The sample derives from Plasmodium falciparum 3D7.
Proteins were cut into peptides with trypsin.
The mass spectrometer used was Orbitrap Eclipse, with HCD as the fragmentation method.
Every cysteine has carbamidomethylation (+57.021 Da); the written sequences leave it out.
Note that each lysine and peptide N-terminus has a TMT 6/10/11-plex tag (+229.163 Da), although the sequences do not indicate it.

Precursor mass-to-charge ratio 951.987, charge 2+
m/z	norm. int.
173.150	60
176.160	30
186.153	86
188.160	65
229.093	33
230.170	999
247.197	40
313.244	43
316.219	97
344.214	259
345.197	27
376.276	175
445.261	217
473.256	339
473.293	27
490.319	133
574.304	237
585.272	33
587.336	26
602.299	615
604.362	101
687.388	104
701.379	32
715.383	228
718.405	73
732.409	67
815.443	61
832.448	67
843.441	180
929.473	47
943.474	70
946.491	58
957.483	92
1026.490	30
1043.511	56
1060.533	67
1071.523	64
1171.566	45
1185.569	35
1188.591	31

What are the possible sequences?
NEELQNNNNNNK, probability 99%

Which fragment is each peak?
y1 376.276
y2 490.319
y3 604.362
y4 718.405
y5 832.448
y6 946.491
y7 1060.533
y8 1188.591
b1 344.214
b2 473.256
b3 602.299
b4 715.383
b5 843.441
b6 957.483
b7 1071.523
b8 1185.569
y2-17 473.293
y3-17 587.336
y4-17 701.379
y6-17 929.473
y7-17 1043.511
y8-17 1171.566
b3-17 585.272
a1 316.219
a2 445.261
a3 574.304
a4 687.388
a5 815.443
precursor-17^2 943.474
NN internal 229.093
intact tag 230.170

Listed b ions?
b1, b2, b3, b4, b5, b6, b7 and b8.

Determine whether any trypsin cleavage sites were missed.
None.

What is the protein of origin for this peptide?
Proline--tRNA ligase (proRS, Q8I5R7), residues 199 to 210.

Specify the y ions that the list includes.
y1, y2, y3, y4, y5, y6, y7 and y8.